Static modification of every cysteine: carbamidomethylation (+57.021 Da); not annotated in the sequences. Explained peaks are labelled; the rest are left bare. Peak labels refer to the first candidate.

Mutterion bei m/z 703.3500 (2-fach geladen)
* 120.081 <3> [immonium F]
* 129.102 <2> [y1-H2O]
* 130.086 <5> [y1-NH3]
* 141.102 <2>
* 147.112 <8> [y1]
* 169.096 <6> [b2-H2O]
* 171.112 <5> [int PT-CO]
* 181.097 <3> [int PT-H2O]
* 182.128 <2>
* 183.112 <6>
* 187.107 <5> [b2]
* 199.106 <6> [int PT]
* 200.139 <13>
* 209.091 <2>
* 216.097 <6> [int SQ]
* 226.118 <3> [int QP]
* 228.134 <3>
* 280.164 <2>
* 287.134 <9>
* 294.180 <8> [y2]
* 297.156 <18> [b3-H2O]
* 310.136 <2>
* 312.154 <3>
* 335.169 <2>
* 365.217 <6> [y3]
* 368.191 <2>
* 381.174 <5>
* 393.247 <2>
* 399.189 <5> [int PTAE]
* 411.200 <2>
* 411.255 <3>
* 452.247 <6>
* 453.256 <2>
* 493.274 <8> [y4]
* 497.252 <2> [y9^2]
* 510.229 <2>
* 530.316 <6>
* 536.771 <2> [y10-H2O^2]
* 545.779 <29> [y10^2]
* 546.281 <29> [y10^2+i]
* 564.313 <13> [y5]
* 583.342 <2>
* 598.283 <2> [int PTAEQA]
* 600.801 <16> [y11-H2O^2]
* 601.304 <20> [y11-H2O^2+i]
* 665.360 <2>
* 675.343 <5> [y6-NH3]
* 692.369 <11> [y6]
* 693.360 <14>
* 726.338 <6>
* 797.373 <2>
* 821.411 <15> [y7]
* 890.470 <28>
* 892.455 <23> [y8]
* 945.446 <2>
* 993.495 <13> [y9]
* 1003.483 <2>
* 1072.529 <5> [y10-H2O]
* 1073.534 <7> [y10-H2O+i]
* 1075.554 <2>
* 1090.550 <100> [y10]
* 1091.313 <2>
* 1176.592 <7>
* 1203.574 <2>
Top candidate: VSQPTAEQAQAFK via the M+1 peak
Probability correct: 55%
Alternatives: VSQ(deam)PTAEQAQAFK (30%)
Deamidation and a 13C precursor both add about 1 Da.
Organism: Homo sapiens | Observed mass: 1404.685 Da (M+1 peak)

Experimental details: Material from Homo sapiens was analysed. The proteins were cleaved with trypsin. Precursors were fragmented using HCD.